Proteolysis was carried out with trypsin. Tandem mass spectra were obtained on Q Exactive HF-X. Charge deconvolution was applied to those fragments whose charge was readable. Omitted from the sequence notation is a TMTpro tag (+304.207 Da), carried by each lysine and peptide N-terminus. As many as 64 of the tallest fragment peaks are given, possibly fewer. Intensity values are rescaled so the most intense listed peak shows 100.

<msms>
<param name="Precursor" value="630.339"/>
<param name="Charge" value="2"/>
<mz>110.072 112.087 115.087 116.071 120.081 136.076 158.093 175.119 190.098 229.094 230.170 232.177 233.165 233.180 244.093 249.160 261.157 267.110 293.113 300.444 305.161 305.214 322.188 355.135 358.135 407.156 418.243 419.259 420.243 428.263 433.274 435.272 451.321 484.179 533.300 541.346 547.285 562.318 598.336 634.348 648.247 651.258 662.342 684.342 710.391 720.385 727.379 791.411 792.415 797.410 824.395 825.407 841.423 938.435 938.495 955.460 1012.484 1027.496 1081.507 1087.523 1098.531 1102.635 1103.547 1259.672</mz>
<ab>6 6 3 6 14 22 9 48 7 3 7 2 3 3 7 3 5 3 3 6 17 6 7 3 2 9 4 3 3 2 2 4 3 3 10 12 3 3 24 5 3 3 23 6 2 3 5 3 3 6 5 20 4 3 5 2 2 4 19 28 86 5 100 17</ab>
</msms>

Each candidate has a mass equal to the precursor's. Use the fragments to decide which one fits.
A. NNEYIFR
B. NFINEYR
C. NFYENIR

A. b and y ion matches: 11 for A, 3 for B and 3 for C.

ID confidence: 99%
Annotation: 112.09 immonium R-NH3; 120.08 immonium F; 136.08 immonium Y; 158.09 y1-NH3; 175.12 y1; 305.16 y2-NH3; 305.21 intact tag; 322.19 y2; 407.16 int. NEY; 418.24 y3-NH3; 419.26 b1; 435.27 y3; 533.30 b2; 598.34 y4; 634.35 a3; 662.34 b3; 727.38 y5; 797.41 a4; 824.40 y6-NH3; 825.41 b4; 841.42 y6; 938.50 b5; 1259.67 parent